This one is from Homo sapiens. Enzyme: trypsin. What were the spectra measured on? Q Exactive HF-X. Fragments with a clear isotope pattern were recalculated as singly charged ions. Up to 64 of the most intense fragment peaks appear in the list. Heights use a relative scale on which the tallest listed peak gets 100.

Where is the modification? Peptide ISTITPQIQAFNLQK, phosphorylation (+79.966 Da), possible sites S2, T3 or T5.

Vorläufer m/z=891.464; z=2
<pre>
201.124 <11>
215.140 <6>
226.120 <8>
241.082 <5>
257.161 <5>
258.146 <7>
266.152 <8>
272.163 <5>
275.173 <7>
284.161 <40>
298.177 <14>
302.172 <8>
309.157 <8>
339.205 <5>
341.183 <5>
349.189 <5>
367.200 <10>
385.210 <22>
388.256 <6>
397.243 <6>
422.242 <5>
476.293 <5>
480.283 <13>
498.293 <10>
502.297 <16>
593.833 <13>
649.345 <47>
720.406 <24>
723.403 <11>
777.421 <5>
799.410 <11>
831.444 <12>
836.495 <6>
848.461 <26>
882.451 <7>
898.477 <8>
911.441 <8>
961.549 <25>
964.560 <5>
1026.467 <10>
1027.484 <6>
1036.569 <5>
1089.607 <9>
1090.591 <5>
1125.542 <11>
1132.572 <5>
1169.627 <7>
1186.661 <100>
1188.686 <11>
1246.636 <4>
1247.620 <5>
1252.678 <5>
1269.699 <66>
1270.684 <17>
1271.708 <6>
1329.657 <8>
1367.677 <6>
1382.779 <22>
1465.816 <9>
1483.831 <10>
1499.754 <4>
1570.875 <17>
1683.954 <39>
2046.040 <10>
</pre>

Putting the modification on T5 matches b3 at 302.172 and y11 at 1367.677; putting it on T3 does not. With the modification on T5 there is a fit to b2 at 201.124, b3 at 302.172 and y11 at 1367.677; with it on S2 there is not. Answer: T5 (ISTIT(ph)PQIQAFNLQK).

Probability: 0.99
Assigned peaks:
275.17	y2
388.26	y3
502.30	y4
720.41	y6
848.46	y7
961.55	y8
1089.61	y9
1186.66	y10
593.83	y10++
1367.68	y11
201.12	b2
302.17	b3
257.16	y2-H2O
258.15	y2-NH3
831.44	y7-NH3
1169.63	y10-NH3
1269.70	y11-H3PO4
1382.78	y12-H3PO4
1483.83	y13-H3PO4
1570.88	y14-H3PO4
284.16	b3-H2O
397.24	b4-H2O
498.29	b5-H3PO4
723.40	b7-H3PO4
836.50	b8-H3PO4
215.14	internal TI
226.12	internal PQ
339.21	internal PQI